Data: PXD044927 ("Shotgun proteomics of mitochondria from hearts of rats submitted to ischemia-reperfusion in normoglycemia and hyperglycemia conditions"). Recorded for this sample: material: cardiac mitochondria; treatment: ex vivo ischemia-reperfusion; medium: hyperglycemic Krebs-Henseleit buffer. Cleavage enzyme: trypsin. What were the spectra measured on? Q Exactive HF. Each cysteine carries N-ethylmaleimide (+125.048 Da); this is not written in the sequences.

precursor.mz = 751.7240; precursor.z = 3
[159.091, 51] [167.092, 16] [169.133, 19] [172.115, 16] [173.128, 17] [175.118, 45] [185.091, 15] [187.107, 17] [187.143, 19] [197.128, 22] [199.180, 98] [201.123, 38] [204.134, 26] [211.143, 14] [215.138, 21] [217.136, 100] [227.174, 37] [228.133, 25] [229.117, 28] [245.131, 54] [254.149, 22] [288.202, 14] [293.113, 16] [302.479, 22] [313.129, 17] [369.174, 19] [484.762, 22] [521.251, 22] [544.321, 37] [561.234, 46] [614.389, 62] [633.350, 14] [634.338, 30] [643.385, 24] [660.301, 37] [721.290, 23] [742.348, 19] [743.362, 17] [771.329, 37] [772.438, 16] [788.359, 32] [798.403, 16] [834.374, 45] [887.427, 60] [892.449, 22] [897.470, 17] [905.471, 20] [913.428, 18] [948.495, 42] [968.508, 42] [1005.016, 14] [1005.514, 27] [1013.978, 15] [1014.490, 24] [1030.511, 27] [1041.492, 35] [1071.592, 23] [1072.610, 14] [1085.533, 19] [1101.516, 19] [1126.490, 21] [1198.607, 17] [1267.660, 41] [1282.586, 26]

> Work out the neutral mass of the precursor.
By the relation M = (m/z − 1.00728) × 3, M is 2252.150 Da.

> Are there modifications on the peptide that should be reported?
None.

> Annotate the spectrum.
167.092: y3++
187.107: y2-NH3
199.180: a2
204.134: y2
227.174: b2
484.762: b8++
561.234: y4
634.338: b11++
660.301: y5
771.329: y6-NH3
788.359: y6
887.427: y7
892.449: y15++
968.508: b8
1013.978: y17++
1101.516: y9
1267.660: b11

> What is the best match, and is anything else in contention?
- LLQDVRQDLADVVQVCEGK | high, 99%

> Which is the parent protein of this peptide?
Cytoplasmic dynein 1 heavy chain 1 (Dync1h1, P38650), residues 4421 to 4439.

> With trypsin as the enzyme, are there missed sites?
1 left uncut: after R6.